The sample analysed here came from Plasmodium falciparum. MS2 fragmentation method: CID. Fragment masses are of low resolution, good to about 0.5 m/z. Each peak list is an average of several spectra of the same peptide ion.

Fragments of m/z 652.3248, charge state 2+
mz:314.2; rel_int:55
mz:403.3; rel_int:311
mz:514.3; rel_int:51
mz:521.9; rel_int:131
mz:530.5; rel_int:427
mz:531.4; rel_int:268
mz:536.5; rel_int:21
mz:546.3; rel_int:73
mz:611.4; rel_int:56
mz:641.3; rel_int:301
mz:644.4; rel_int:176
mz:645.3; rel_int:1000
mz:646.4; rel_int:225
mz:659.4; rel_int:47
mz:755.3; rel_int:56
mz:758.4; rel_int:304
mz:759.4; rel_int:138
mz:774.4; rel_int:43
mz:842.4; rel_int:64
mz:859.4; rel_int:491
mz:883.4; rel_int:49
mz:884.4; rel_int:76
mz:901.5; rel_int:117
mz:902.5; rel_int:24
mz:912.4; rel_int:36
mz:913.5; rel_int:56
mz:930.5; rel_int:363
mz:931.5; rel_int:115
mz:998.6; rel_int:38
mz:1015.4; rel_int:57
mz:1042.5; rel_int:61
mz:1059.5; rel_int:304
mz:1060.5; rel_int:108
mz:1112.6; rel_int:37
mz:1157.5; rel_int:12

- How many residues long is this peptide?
  The peptide has 11 residues.

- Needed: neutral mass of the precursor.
  Applying (m/z − 1.00728) × 2 yields 1302.635 Da.

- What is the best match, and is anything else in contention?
  - MIEATLNQNNR (firm, 99%)

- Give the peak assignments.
  * 645.3 = y5
* 859.4 = y7
* 530.5 = y9 2+
* 930.5 = y8
* 403.3 = y3
* 1059.5 = y9
* 758.4 = y6
* 641.3 = b6-H2O
* 646.4 = y5 isotope
* 759.4 = y6 isotope
* 901.5 = b8
* 931.5 = y8 isotope
* 1060.5 = y9 isotope
* 884.4 = b8-NH3
* 546.3 = b5
* 842.4 = y7-NH3
* 1042.5 = y9-NH3
* 1015.4 = b9
* 755.3 = b7-H2O
* 913.5 = y8-NH3
* 514.3 = y4-NH3
* 883.4 = b8-H2O
* 659.4 = b6
* 998.6 = b9-NH3
* 1112.6 = b10-NH3
* 912.4 = y8-H2O
* 902.5 = b8 isotope

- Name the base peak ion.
  m/z 645.3 is y5: the last 5 residues (NQNNR), charge 1+.

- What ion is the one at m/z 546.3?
  mz=546.3; ion=b5; description=the first 5 residues (MIEAT), charge 1+

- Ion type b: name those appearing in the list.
  b5, b6, b8 and b9.

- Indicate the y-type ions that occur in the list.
  y3, y5, y6, y7, y8 and y9.